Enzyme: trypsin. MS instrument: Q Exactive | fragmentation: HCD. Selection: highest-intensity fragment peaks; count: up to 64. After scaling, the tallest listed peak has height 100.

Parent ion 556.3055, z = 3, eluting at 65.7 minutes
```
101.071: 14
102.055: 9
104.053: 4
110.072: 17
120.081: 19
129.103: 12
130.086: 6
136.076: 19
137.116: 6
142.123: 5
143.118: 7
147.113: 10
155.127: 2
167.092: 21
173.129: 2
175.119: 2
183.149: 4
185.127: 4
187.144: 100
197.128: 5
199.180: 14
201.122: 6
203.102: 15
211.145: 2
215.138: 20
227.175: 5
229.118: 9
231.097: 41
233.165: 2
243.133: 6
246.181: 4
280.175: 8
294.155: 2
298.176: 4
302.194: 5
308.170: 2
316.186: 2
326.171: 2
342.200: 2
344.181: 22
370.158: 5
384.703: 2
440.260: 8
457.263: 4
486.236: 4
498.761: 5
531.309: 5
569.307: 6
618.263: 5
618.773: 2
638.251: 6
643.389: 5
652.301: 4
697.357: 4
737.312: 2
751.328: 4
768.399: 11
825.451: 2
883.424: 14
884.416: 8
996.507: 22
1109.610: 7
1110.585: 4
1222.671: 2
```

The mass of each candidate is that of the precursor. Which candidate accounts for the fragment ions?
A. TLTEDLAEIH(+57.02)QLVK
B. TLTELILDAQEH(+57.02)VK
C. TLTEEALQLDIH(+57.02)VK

B

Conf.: fairly confident
Fragment ions: 147.11 is y1, 246.18 is y2, 440.26 is y3, 569.31 is y4, 697.36 is y5, 768.40 is y6, 384.70 is y6²⁺, 883.42 is y7, 996.51 is y8, 498.76 is y8²⁺, 1222.67 is y10, 215.14 is b2, 316.19 is b3, 129.10 is y1-H2O, 130.09 is y1-NH3, 197.13 is b2-H2O, 298.18 is b3-H2O, 187.14 is a2, 199.18 is internal-LI-CO, 201.12 is internal-LD-CO, 203.10 is internal-TE-CO, 227.18 is internal-LI, 229.12 is internal-LD, 231.10 is internal-TE, 243.13 is internal-EL, 294.16 is internal-H(+57.02)V, 326.17 is internal-LTE-H2O, 342.20 is internal-ILD, 344.18 is internal-LTE, 457.26 is internal-LTEL, 101.07 is immonium Q, 102.06 is immonium E, 110.07 is immonium H